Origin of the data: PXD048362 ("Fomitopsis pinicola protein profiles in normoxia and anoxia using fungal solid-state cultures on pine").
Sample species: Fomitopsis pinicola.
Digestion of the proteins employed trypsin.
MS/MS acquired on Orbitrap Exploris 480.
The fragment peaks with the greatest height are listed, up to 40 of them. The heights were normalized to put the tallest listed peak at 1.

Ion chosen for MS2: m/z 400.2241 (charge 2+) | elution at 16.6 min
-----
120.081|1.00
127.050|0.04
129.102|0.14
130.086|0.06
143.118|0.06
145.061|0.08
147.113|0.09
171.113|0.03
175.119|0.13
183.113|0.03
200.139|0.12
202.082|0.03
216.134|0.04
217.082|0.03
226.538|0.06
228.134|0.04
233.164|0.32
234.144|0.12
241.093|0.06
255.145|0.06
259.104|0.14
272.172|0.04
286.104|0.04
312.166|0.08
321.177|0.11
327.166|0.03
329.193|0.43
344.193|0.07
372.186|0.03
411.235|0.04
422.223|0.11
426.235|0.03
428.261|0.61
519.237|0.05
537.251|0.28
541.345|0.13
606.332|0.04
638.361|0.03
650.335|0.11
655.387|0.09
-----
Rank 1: GSNIVGPR (prob. 0.99)
Elemental formula: C33H58N12O11 | Calculated monoisotopic mass: 798.4348 Da | Share of listed intensity explained: 41% | Backbone bonds with an ion: 6 of 7 | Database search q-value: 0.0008 | Neutral mass: 798.434 Da | Residues the ladder does not order: G1-S2
Peak identities: b2-H2O 127.050, b2 145.061, y1 175.119, b3-H2O 241.093, y2-NH3 255.145, b3 259.104, y2 272.172, y3-NH3 312.166, y3 329.193, a4 344.193, b4 372.186, y4-NH3 411.235, y4 428.261, y5 541.345, y6-NH3 638.361, y6 655.387